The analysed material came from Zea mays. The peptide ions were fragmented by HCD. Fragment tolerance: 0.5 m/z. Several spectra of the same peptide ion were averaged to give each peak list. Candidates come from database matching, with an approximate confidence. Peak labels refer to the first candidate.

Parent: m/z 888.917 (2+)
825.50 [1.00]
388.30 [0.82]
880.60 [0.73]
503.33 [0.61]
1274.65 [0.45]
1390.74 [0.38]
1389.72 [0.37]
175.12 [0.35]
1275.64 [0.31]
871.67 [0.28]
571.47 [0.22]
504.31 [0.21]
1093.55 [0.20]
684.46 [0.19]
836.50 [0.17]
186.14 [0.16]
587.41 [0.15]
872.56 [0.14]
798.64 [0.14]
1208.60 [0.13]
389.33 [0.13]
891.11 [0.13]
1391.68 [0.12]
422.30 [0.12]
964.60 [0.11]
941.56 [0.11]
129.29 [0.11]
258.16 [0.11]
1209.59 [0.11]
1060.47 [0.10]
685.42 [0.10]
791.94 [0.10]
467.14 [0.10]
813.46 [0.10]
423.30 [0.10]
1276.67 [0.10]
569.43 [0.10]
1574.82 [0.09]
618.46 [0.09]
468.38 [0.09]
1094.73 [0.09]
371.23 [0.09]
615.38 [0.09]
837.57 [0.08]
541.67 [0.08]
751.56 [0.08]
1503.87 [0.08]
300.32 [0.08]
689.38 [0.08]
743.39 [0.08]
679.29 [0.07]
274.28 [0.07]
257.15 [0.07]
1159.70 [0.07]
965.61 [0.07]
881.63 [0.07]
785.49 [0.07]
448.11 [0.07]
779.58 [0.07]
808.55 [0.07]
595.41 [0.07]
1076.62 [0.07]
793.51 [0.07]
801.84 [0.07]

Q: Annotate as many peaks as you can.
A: y3 at 388.30 | y4 at 503.33 | b11 at 1274.65 | b12+i at 1390.74 | b12 at 1389.72 | y1 at 175.12 | b11+i at 1275.64 | y4+i at 504.31 | y9 at 1093.55 | b6 at 684.46 | y7 at 836.50 | b2 at 186.14 | y10 at 1208.60 | y3+i at 389.33 | y8 at 964.60 | b8 at 941.56 | y10+i at 1209.59 | b6+i at 685.42 | b7 at 813.46 | b5 at 569.43 | y13-NH3 or a14 at 1574.82 | y5 at 618.46 | y9+i at 1094.73 | y3-NH3 at 371.23 | y7+i at 837.57 | b3 at 300.32 | y6 at 689.38 | b13-H2O^2 at 743.39 | y2 at 274.28 | y2-NH3 at 257.15 | b10 at 1159.70 | y8+i at 965.61 | a7 at 785.49 | y9-NH3 at 1076.62 | b14^2 at 801.84

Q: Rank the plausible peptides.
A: GQNLRDEQFADDNVR
How sure: 99%

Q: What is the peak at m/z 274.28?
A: The peak at m/z 274.28 is the ion y2, which here means the last 2 residues (VR), charge 1+.